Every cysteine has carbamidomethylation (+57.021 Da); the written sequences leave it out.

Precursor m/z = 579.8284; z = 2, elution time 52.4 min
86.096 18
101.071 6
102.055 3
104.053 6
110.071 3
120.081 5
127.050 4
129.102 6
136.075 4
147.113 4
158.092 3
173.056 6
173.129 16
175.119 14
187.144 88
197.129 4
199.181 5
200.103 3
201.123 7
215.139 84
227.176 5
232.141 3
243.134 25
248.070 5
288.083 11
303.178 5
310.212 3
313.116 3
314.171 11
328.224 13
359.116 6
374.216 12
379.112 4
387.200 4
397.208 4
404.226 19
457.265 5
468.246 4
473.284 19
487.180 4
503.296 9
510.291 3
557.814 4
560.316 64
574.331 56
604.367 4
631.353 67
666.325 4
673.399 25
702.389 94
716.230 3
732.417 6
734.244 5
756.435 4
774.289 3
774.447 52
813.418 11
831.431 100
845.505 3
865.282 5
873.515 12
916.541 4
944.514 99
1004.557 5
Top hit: TLLEAAGVTAGR, 99%
Precursor error: +1.6 ppm
Protein: Uncharacterized protein (TGME49_225230, S8GF15)
Protein's organism: Toxoplasma gondii
Residues whose order the peaks leave open: T1-L2
Matched peaks: 86.096 is imm L/I; 102.055 is imm E; 158.092 is y1-17; 173.129 is int(VT-28); 175.119 is y1; 187.144 is a2; 197.129 is b2-18; 199.181 is int(LL-28); 200.103 is int(AAG); 201.123 is int(VT); 215.139 is b2; 227.176 is int(LL); 232.141 is y2; 243.134 is int(LE); 303.178 is y3; 310.212 is b3-18; 314.171 is int(LEA); 328.224 is b3; 387.200 is y4-17; 404.226 is y4; 457.265 is b4; 503.296 is y5; 510.291 is b5-18; 560.316 is y6; 631.353 is y7; 702.389 is y8; 813.418 is y9-18; 831.431 is y9; 944.514 is y10
Likely interfering peptide: GDDAQSCMVTVTVQAR, charge 3, m/z 579.94; its peaks: 173.056 is b2; 288.083 is b3; 374.216 is y3; 473.284 is y4; 487.180 is b5; 574.331 is y5; 673.399 is y6; 734.244 is b7; 774.447 is y7; 865.282 is b8; 873.515 is y8; 1004.557 is y9

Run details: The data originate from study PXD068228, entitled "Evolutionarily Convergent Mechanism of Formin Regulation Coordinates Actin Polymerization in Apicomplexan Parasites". Sample source (organism): Toxoplasma gondii ME49. Experimental condition: strain: ME49; extract: in-gel tryptic digest. Protease used: trypsin. Recorded on Orbitrap Eclipse.